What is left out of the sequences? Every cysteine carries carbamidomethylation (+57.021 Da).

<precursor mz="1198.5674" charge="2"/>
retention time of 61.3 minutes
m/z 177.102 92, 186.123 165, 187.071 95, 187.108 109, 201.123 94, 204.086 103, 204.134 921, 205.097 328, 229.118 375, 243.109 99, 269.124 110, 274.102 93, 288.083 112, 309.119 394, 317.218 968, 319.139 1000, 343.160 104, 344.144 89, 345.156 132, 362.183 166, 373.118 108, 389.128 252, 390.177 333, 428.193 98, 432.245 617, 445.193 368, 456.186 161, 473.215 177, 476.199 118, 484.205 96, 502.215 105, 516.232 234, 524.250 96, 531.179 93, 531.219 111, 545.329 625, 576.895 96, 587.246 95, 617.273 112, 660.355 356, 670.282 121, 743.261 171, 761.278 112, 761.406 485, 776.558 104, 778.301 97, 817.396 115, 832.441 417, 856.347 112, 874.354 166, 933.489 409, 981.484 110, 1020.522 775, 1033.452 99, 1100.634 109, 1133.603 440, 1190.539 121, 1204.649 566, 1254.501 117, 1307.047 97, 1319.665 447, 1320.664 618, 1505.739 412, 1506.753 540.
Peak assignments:
204.13 y2 +GK
317.22 y3 +I
432.25 y4 +D
545.33 y5 +L
660.36 y6 +D
761.41 y7 +T
832.44 y8 +A
933.49 y9 +T
1020.52 y10 +S
1133.60 y11 +L
1204.65 y12 +A
1319.67 y13 +D
1505.74 y14 +W
205.10 b2 +FG
319.14 b3 +N
390.18 b4 +A
778.30 b8
186.12 y2-18
187.11 y2-17
473.22 b5-18
531.22 b6-17
761.28 b8-17
874.35 b9-17
177.10 a2
362.18 a4
187.07 internal DA
201.12 internal LS
229.12 internal DL
243.11 internal GNA
274.10 internal TGD
288.08 internal GDD
344.14 internal DDL
389.13 internal TGDD
445.19 internal TDLD
1320.66 y13 13C
1506.75 y14 13C
Shortlist:
1) FGNATGDDLWDALSTATDLDIGK (near certain)
Modifications: none
Chemical formula: C104H158N26O39
Share of listed intensity explained: 79%
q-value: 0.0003
Observed mass: 2395.120 Da
Residues whose order the peaks leave open: F1-G2, T5-D8, G22-K23

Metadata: Protease: trypsin. The spectra come from Q Exactive, and fragmentation was by HCD.